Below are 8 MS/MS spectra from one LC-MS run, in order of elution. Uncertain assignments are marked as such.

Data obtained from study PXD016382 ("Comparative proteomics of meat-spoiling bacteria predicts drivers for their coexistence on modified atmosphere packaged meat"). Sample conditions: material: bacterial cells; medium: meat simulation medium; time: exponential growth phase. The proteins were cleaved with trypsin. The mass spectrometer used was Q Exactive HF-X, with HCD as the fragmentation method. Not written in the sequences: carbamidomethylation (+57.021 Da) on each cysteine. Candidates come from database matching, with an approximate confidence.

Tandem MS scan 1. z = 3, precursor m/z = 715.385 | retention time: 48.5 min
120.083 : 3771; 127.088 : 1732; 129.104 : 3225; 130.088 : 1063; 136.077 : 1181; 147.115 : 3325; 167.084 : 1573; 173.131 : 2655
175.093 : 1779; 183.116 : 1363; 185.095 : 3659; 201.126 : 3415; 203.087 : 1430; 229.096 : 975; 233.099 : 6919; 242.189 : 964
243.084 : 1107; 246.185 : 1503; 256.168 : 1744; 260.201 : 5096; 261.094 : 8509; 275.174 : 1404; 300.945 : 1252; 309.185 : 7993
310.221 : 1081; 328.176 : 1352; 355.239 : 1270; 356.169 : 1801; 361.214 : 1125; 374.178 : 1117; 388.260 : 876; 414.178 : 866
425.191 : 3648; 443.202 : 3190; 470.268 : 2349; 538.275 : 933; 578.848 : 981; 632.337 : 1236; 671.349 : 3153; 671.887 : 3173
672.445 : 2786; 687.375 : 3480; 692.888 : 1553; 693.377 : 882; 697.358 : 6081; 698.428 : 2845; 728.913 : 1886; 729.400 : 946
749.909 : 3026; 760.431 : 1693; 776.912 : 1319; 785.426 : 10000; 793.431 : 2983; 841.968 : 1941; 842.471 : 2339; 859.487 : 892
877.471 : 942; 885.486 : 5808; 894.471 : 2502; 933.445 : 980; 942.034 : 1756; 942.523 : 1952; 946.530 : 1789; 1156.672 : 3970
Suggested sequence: EMISIANNNPLSVKQEDLK at M+1
Est. probability: 0.99
Mods: none
Assignments:
ion	m/z
y1-H2O	129.104
y1-NH3	130.088
y1	147.115
internal IS-CO	173.131
internal IS-H2O	183.116
internal IS	201.126
internal NN	229.096
a2	233.099
y2-H2O	242.189
b2-H2O	243.084
y2	260.201
b2	261.094
b3-H2O	356.169
b3	374.178
internal ANNN	414.178
b4-H2O	443.202
y10 2+	578.848
y5	632.337
y12 2+	692.888
y13 2+	749.909
y6	760.431
y14-NH3 2+	776.912
y14 2+	785.426
y15 2+	841.968
y7-NH3	842.471
y16 2+	885.486
y17 2+	942.034
y8	946.530
y10	1156.672

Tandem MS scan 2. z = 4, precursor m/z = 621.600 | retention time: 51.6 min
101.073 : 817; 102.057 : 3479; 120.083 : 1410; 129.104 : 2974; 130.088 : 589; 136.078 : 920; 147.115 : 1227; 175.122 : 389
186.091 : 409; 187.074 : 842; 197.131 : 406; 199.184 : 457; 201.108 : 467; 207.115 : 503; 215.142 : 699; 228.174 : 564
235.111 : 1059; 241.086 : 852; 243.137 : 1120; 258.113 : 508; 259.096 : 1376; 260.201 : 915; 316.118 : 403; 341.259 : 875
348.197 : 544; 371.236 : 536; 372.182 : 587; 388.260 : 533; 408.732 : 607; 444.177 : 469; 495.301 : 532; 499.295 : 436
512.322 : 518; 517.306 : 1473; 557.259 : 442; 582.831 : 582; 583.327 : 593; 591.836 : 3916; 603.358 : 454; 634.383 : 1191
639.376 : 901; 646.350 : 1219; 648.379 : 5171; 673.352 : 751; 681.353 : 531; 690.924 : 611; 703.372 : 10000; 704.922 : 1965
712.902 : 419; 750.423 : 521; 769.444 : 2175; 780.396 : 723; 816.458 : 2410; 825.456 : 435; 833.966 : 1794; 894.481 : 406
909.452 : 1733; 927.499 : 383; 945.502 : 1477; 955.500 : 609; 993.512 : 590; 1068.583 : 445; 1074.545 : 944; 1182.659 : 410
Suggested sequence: KVIGNKPASGTEILEELGEEQLK at M+1
Est. probability: 0.99
Mods: none
Assignments:
ion	m/z
imm(Q)	101.073
imm(E)	102.057
y1-H2O	129.104
y1-NH3	130.088
y1	147.115
internal GE	187.074
internal EI-CO	215.142
b2	228.174
internal EE-H2O	241.086
internal EI	243.137
internal EQ	258.113
internal EE	259.096
y2	260.201
internal GEE	316.118
b3	341.259
y3-NH3	371.236
internal LEE	372.182
y3	388.260
y7 2+	408.732
internal GEEQ	444.177
b5-NH3	495.301
y4-H2O	499.295
b5	512.322
y4	517.306
b12-H2O 2+	582.831
b12-NH3 2+	583.327
b12 2+	591.836
b13-H2O 2+	639.376
y5	646.350
b13 2+	648.379
y6	703.372
b14 2+	704.922
b15 2+	769.444
y7	816.458
b16-NH3 2+	825.456
b16 2+	833.966
y8-H2O	927.499
y8	945.502
y9	1074.545
b12	1182.659

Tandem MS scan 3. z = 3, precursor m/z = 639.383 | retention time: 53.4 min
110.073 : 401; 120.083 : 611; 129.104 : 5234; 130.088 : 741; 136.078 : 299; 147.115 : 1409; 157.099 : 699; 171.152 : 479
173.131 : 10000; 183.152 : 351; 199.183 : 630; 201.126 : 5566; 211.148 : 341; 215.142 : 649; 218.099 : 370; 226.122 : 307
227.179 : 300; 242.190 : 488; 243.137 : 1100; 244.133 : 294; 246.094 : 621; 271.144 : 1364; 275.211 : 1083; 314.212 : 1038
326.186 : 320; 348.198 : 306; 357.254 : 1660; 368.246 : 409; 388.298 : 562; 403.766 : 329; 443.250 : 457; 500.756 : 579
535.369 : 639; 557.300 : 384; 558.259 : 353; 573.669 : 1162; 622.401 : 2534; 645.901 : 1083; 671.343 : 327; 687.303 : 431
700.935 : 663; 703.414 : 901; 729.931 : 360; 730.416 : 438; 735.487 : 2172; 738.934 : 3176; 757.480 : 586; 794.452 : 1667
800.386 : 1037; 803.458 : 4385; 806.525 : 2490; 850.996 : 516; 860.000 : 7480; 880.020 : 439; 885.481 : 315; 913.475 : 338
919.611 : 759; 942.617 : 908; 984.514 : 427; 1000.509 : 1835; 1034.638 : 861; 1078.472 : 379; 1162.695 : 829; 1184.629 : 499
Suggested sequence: GVNMIIAHHPLLYVPIK at M+1
Est. probability: 0.90
Mods: none
Assignments:
ion	m/z
imm(H)	110.073
a2	129.104
y1-NH3	130.088
imm(Y)	136.078
y1	147.115
b2	157.099
y2-H2O	242.190
b3	271.144
y3	357.254
y12 2+	700.935
y13 2+	757.480
y15 2+	880.020
y8	942.617

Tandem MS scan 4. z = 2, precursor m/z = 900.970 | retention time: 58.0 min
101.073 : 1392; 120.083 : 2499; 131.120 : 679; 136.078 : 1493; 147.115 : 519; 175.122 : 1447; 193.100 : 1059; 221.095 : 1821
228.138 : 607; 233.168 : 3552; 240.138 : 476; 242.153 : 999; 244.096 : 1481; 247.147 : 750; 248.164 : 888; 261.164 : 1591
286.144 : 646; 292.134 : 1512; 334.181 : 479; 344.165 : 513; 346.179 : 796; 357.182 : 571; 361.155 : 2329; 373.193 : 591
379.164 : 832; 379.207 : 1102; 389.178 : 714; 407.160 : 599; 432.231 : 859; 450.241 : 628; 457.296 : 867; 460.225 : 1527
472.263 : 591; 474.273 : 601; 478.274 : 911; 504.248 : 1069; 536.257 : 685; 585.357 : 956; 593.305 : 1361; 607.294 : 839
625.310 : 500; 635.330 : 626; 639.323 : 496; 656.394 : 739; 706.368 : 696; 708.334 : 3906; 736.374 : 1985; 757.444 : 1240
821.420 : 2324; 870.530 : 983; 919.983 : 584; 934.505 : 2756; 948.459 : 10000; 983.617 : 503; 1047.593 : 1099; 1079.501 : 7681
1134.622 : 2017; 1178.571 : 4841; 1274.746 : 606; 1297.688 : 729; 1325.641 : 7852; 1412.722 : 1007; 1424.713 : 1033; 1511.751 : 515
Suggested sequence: FIQDYSILIN(+0.98)DVMTK
Est. probability: 0.99
Mods: deamidation on N10
Assignments:
ion	m/z
imm(Q)	101.073
imm(F)	120.083
imm(Y)	136.078
y1	147.115
a2	233.168
y2	248.164
b2	261.164
internal IQD	357.182
y3	379.207
internal QDY	407.160
y4	478.274
b4	504.248
y5	593.305
y6	708.334
y7	821.420
y8	934.505
y9	1047.593
y10	1134.622
y11	1297.688
y12	1412.722

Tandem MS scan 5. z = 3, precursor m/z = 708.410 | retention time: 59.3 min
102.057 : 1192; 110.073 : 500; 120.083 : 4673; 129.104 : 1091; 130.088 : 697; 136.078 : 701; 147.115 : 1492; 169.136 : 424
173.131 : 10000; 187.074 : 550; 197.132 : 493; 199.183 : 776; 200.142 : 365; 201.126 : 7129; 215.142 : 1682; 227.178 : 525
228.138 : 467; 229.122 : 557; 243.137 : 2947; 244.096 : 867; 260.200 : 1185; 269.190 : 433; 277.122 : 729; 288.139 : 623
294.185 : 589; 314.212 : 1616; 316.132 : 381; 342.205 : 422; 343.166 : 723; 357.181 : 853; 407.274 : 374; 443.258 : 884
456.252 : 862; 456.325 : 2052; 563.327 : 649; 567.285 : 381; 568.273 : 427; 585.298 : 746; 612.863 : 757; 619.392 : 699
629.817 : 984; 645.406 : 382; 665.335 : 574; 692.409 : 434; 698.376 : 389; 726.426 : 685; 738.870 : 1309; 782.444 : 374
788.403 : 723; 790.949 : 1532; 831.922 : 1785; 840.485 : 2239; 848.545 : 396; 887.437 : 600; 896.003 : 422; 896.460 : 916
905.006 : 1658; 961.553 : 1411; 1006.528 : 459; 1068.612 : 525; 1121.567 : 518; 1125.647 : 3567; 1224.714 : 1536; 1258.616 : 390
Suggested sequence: SLLEVENLVGGYTKYPVLK at M+1
Est. probability: 0.99
Mods: none
Assignments:
ion	m/z
imm(E)	102.057
y1-H2O	129.104
y1-NH3	130.088
imm(Y)	136.078
y1	147.115
internal PV-CO	169.136
a2	173.131
internal PV	197.132
internal LL-CO	199.183
internal NL-CO	200.142
b2	201.126
internal LE-CO	215.142
internal LL	227.178
internal NL	228.138
internal EV	229.122
internal LE	243.137
internal EN	244.096
y2	260.200
b3	314.212
internal LEV	342.205
internal VEN	343.166
internal ENL	357.181
b4	443.258
internal VENL	456.252
y4	456.325
y10 2+	563.327
y11 2+	612.863
y5	619.392
y13 2+	726.426
y14 2+	790.949
y15 2+	840.485
y7	848.545
y16-H2O 2+	896.003
y16 2+	905.006
y17 2+	961.553
y10	1125.647
y11	1224.714

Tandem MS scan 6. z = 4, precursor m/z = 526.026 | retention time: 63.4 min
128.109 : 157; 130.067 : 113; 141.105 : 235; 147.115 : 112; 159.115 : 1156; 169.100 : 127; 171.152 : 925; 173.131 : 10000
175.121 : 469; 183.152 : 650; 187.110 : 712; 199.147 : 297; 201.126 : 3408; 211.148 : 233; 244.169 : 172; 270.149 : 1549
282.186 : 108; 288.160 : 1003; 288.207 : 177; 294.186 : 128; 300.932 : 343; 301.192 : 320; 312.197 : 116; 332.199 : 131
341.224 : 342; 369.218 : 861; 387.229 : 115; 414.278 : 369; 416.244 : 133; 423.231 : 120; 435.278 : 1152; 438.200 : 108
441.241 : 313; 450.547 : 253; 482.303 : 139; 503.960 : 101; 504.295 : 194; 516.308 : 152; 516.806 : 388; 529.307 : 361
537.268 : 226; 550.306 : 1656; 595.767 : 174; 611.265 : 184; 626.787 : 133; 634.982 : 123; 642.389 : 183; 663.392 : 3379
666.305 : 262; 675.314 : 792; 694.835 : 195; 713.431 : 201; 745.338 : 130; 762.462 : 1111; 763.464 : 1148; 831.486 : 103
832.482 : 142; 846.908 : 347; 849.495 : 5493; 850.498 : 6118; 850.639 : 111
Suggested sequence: VVPITEIPADWEALDIGPK with a calcium ion in place of two protons (+37.947 Da); the site is not settled
Est. probability: 0.75
Other possibilities: another sequence or form (confidence 0.25)
Assignments:
ion	m/z
y1	147.115
a2	171.152
b2	199.147
y2	244.169
internal IPA	282.186
internal PIT-H2O	294.186
y3	301.192
internal PIT	312.197
y4	414.278
internal PITE	441.241
y5	529.307
y11 2+	626.787
y6	642.389
y12-H2O 2+	666.305
y12 2+	675.314
y7	713.431
y15 2+	846.908

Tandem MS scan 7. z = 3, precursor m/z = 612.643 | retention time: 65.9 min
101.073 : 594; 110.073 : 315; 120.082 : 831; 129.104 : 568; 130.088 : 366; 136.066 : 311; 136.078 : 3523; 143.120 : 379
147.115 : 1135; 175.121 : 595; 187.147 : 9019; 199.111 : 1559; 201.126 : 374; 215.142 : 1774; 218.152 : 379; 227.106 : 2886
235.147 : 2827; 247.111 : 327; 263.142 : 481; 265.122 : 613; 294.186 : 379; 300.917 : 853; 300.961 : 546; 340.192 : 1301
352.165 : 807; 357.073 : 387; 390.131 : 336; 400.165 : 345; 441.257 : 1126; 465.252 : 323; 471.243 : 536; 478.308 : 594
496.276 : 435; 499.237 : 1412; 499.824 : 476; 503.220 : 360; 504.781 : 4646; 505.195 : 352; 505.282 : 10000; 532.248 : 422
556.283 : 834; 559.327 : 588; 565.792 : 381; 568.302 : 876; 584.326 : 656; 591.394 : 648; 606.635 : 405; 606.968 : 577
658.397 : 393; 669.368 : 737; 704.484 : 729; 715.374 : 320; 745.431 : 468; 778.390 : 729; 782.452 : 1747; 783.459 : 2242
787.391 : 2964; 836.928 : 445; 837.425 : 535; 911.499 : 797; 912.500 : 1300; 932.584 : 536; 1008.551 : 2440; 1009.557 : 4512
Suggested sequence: YVSLQDAYLSVAEALR with a calcium ion in place of two protons (+37.947 Da) (unlocalised)
Est. probability: 0.35
Other possibilities: another sequence or form (confidence 0.65)
Assignments:
ion	m/z
imm(Q)	101.073
imm(Y)	136.078
y1	175.121
a2	235.147
b2	263.142
y5	559.327
precursor-H2O 3+	606.635
precursor-NH3 3+	606.968
y6	658.397
y7	745.431
y14-H2O 2+	778.390
y14 2+	787.391
y15 2+	836.928
y15 2+ iso1	837.425

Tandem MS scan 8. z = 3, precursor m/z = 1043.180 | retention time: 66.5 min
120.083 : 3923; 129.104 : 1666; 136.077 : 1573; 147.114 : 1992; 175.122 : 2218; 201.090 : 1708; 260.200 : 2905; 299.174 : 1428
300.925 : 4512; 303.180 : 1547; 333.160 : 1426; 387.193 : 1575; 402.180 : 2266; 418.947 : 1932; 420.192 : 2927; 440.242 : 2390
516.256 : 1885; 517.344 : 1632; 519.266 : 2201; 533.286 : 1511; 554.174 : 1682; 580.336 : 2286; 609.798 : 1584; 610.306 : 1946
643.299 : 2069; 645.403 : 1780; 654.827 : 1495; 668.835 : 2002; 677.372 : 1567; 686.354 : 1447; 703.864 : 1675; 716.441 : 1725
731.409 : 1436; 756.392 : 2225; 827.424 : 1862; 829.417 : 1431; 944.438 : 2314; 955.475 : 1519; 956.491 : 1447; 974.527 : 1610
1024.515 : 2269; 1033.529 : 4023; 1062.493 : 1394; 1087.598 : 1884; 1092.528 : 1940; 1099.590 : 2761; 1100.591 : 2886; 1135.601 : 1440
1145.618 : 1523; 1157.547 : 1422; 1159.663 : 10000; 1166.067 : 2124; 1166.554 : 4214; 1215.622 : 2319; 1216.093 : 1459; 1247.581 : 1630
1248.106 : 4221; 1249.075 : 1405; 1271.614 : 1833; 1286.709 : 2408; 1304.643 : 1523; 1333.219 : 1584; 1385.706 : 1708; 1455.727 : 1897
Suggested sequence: VSFNALYFAN(+0.98)GDEELALDLVDEM(+15.99)IHQR at M+1
Est. probability: 0.85
Other possibilities: another sequence or form (confidence 0.15)
Mods: deamidation on N10 and oxidation on M23
Assignments:
ion	m/z
imm(F)	120.083
imm(Y)	136.077
y1	175.122
y2	303.180
y3	440.242
b5	519.266
y6	829.417
y7	944.438
y20-H2O 2+	1157.547
y20 2+	1166.554
y21-CH4SO 2+	1216.093
y21 2+	1248.106
y10	1271.614
y22 2+	1304.643
y12	1455.727